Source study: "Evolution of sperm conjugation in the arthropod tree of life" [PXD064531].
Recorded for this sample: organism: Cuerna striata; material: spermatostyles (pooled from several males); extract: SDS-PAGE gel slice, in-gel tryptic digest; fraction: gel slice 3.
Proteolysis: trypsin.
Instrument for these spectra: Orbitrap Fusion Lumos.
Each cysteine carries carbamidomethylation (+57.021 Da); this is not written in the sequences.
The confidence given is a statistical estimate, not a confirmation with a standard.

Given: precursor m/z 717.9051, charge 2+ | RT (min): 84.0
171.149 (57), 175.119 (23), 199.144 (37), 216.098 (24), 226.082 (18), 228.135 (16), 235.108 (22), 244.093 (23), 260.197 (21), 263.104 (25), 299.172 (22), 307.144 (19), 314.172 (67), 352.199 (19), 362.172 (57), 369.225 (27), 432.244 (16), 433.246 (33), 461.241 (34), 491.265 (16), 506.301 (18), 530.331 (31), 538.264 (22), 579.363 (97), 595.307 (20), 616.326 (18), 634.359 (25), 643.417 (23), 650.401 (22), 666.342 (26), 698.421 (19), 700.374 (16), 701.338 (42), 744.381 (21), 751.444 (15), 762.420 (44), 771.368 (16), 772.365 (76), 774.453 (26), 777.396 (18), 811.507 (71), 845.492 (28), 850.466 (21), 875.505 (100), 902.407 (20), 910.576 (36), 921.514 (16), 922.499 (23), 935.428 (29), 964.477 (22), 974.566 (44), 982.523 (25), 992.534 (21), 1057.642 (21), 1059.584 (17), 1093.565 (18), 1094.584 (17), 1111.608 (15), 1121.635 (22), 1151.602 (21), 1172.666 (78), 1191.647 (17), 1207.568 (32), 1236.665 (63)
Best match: VVDFVLQQM[Oxidation]VLK (prob. 0.99)
Chemical formula: C66H111N15O18S
Calculated monoisotopic mass: 1433.7952 Da
Mass error: +0.3 ppm
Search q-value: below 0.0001
Protein match: Lipid-binding serum glycoprotein N-terminal domain-containing protein (g.14655, A0A1B6GE23)
Location: 41-52
Order taken from the database: M9-V10, L11-K12
Matched peaks:
171.149 57 a2
175.119 23 unknown
199.144 37 b2
216.098 24 unknown
226.082 18 unknown
228.135 16 unknown
235.108 22 unknown
244.093 23 unknown
260.197 21 y2
263.104 25 unknown
299.172 22 unknown
307.144 19 unknown
314.172 67 b3
352.199 19 unknown
362.172 57 internal VDF
369.225 27 unknown
432.244 16 unknown
433.246 33 a4
461.241 34 b4
491.265 16 unknown
506.301 18 y4
530.331 31 unknown
538.264 22 unknown
579.363 97 unknown
595.307 20 unknown
616.326 18 unknown
634.359 25 y5
643.417 23 unknown
650.401 22 unknown
666.342 26 unknown
698.421 19 y6-CH4SO
700.374 16 unknown
701.338 42 unknown
744.381 21 unknown
751.444 15 unknown
762.420 44 y6
771.368 16 unknown
772.365 76 unknown
774.453 26 unknown
777.396 18 unknown
811.507 71 y7-CH4SO
845.492 28 unknown
850.466 21 unknown
875.505 100 y7
902.407 20 unknown
910.576 36 y8-CH4SO
921.514 16 unknown
922.499 23 unknown
935.428 29 unknown
964.477 22 unknown
974.566 44 y8
982.523 25 unknown
992.534 21 unknown
1057.642 21 y9-CH4SO
1059.584 17 unknown
1093.565 18 unknown
1094.584 17 unknown
1111.608 15 b10-CH4SO
1121.635 22 y9
1151.602 21 unknown
1172.666 78 y10-CH4SO
1191.647 17 unknown
1207.568 32 unknown
1236.665 63 y10
Likely interfering peptide: HIDTAYAYENEAMIGNVLK [z=3] - y5 530.33, b5 538.26, y6 643.42, b7 772.37, y7 774.45, y8 845.49, b8 935.43